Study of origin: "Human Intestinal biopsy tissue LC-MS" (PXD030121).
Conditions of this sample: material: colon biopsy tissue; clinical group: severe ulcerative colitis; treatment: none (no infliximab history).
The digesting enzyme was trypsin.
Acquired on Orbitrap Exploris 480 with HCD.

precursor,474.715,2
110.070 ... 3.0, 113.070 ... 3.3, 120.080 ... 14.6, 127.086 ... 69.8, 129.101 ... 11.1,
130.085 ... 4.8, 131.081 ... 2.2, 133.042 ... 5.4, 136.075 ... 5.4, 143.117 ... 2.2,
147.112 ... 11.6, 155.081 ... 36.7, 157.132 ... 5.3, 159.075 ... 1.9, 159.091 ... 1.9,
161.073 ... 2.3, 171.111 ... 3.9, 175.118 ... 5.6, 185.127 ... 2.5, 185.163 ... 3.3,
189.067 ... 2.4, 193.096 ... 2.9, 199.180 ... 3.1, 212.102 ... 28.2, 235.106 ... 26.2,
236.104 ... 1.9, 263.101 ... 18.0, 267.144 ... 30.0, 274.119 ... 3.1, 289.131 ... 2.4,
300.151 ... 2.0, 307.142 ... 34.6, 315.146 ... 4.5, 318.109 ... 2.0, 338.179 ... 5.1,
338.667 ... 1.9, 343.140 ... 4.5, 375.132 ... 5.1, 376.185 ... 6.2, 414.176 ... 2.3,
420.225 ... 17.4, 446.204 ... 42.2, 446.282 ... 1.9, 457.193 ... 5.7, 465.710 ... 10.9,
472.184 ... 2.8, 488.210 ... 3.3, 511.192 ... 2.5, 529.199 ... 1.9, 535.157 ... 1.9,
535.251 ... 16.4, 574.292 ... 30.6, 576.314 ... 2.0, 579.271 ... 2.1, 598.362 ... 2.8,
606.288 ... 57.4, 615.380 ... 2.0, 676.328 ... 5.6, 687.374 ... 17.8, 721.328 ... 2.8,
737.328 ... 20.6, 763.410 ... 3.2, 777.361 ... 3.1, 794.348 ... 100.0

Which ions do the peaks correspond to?
mz,ion
147.112,y1
307.142,y2
420.225,y3
535.251,y4
606.288,y5
737.328,y6
794.348,y7
446.204,y8++
155.081,b2
212.102,b3
343.140,b4
414.176,b5
529.199,b6
129.101,y1-H2O
130.085,y1-NH3
289.131,y2-H2O
511.192,b6-H2O
127.086,a2
315.146,a4
465.710,precursor-H2O++
161.073,int. GM-CO
189.067,int. GM
274.119,int. IC(+57.02)
300.151,int. ADI
318.109,int. MAD
375.132,int. GMAD
472.184,int. PGMAD
133.042,immonium C(cam)

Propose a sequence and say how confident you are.
GPGMADIC(+57.02)K (confidence 99%)

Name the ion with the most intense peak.
What appears at m/z 794.348 is y7, namely the last 7 residues (GMADICK), charge 1+.

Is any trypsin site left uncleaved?
The peptide contains none.